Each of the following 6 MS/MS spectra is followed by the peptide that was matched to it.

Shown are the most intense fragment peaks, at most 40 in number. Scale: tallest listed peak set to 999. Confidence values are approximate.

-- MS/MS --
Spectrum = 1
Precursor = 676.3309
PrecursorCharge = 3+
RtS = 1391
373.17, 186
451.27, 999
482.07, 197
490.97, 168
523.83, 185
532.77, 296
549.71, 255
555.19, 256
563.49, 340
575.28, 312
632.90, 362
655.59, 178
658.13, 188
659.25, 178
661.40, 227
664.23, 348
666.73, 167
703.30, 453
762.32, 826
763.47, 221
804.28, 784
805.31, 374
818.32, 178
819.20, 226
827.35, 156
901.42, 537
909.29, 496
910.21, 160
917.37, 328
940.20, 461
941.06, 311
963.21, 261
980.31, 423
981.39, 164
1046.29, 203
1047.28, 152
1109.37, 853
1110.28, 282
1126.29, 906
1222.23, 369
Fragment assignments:
- y8+, 804.28
- y9+ +P, 901.42
- y9++, 451.27
- y10++ +Y, 532.77
- b9+, 963.21
- b9++, 482.07
- b10+ +Y, 1126.29
- b10++, 563.49
- y7-H2O+, 658.13
- y10-H2O++, 523.83
- b10-NH3++ or b10-H2O++, 555.19
- y8+ 13C, 805.31
First choice: MGMTEKADVYPQSLSGGQK [probable]
Mods: none
Bonds covered: 3 of 18
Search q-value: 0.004
Protein: Amino acid ABC transporter ATP-binding protein (PAAT family) (C8U37_11458, A0A2T5IHL4)

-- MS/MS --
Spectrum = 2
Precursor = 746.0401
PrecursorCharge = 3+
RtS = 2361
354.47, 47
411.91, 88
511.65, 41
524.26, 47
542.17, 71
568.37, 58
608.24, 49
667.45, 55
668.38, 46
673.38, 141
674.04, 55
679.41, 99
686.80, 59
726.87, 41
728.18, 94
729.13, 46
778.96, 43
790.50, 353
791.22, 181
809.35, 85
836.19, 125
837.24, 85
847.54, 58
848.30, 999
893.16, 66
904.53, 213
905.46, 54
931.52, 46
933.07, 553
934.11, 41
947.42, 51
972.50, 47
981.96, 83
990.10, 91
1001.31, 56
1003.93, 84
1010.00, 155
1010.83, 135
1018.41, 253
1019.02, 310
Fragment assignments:
- y14++, 790.50
- y15++ +D, 848.30
- y16++ +I, 904.53
- y17++ +G, 933.07
- y18++ +N, 990.10
- y19++ +G, 1018.41
- y19+++, 679.41
- b6+, 542.17
- b6-H2O+, 524.26
- b15-NH3++ or b15-H2O++, 809.35
First choice: SLGNGIDPM[Oxidation]DVVEKYGADALR [probable]
Mods: oxidation on M9
Bonds covered: 6 of 20
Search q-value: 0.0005
Protein: Valine--tRNA ligase (valS, A0A2T5IR62)

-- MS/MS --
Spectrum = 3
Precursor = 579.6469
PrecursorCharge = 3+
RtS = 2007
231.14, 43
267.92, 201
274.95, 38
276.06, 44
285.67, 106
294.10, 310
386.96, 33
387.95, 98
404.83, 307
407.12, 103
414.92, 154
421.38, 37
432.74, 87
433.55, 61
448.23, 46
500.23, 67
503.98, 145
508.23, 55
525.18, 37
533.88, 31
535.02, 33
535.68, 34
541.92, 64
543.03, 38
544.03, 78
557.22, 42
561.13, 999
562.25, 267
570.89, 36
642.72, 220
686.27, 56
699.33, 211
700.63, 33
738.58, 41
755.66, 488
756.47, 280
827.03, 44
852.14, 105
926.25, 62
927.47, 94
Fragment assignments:
- y12++, 642.72
- y13++ +L, 699.33
- y14++ +L, 755.66
- b8++, 448.23
- b14++, 738.58
First choice: LLLLDEPTASVDAHSR [probable]
Mods: none
Bonds covered: 5 of 15
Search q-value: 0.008
Protein: Zinc transport system ATP-binding protein (C8U37_10215, A0A2T5IQ06)

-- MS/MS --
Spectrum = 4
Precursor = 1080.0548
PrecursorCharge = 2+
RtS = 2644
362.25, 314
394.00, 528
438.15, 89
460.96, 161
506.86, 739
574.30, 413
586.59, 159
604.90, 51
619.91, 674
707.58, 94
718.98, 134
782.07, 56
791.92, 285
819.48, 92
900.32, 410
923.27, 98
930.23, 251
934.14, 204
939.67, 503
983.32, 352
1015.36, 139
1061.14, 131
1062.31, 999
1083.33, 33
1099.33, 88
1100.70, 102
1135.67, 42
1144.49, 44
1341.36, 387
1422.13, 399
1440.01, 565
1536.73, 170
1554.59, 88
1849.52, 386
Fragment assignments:
- y8+, 900.32
- y10+ +PF, 1144.49
- y14+, 1554.59
- y17++ +PLI, 939.67
- b7+, 718.98
- b10+ +PQA, 1015.36
- b18+, 1849.52
- y14-H2O+, 1536.73
- y17-H2O++, 930.23
First choice: [Gln->pyro-Glu]-QAVPLINPQAPFVGTGM[Oxidation]EYK [probable]
Mods: cyclisation to pyroglutamate on the N-terminus and oxidation on M17
Bonds covered: 6 of 19
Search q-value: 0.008
Protein: DNA-directed RNA polymerase subunit beta (rpoB, A0A2T5IJE2)

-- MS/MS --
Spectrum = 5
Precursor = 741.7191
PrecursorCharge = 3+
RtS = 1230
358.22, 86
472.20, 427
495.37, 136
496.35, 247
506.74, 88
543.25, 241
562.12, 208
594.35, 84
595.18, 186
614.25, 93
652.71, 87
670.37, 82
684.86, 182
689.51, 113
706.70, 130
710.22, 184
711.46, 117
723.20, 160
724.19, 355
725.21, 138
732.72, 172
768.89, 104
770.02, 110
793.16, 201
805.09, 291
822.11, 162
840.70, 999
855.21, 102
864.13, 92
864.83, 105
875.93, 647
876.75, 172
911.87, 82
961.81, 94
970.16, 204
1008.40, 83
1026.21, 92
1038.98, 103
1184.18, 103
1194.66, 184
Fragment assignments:
- y3+ +PNK, 358.22
- y4+ +N, 472.20
- y5+ +A, 543.25
- y6+ +A, 614.25
- y9+ +VAA, 855.21
- y22++, 970.16
- b8+, 595.18
- b17++, 684.86
- b19++ +VA, 770.02
- b21++ +AA, 840.70
- b25++, 1038.98
First choice: AAAAPAAASSAPTSSGVVAAAANPNK [probable]
Mods: none
Bonds covered: 9 of 25
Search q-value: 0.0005
Protein: Dihydrolipoamide acetyltransferase component of pyruvate dehydrogenase complex (C8U37_101219, A0A2T5IRD0)

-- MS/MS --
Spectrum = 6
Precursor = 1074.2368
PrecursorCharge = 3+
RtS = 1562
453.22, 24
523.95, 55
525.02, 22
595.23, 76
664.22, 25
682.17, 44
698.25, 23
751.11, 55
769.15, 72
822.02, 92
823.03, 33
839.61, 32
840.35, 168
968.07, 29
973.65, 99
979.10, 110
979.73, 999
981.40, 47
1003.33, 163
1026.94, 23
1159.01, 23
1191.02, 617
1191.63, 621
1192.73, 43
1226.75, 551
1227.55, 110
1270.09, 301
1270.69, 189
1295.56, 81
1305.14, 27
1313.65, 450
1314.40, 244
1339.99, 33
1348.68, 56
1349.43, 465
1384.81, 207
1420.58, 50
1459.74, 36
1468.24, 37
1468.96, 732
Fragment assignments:
- y24++, 1191.63
- y25++ +A, 1226.75
- y26++ +S, 1270.09
- y27++ +S, 1313.65
- y28++ +A, 1349.43
- y29++ +A, 1384.81
- y31++ +PA, 1468.96
- y31+++, 979.73
- y32+++ +A, 1003.33
- y33+++ +A, 1026.94
- b6+, 453.22
- b8+ +AA, 595.23
- b9+ +S, 682.17
- b10+ +S, 769.15
- b11+ +A, 840.35
- y31-H2O++, 1459.74
- b9-H2O+, 664.22
First choice: AAAAPAAASSAPTSSGVVAAAANPNKQVLAM[Oxidation]PSVR [probable]
Mods: oxidation on M31
Bonds covered: 9 of 34
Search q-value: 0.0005
Protein: Dihydrolipoamide acetyltransferase component of pyruvate dehydrogenase complex (C8U37_101219, A0A2T5IRD0)

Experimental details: Sample: Trichococcus patagoniensis. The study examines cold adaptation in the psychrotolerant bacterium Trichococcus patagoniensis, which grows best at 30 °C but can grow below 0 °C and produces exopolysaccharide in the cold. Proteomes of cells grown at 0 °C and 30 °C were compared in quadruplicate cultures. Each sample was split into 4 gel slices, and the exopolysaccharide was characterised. Digestion of the proteins employed trypsin. Instrument = LTQ Orbitrap; fragmentation = CID. Fragment masses are of low resolution, good to about 0.5 m/z.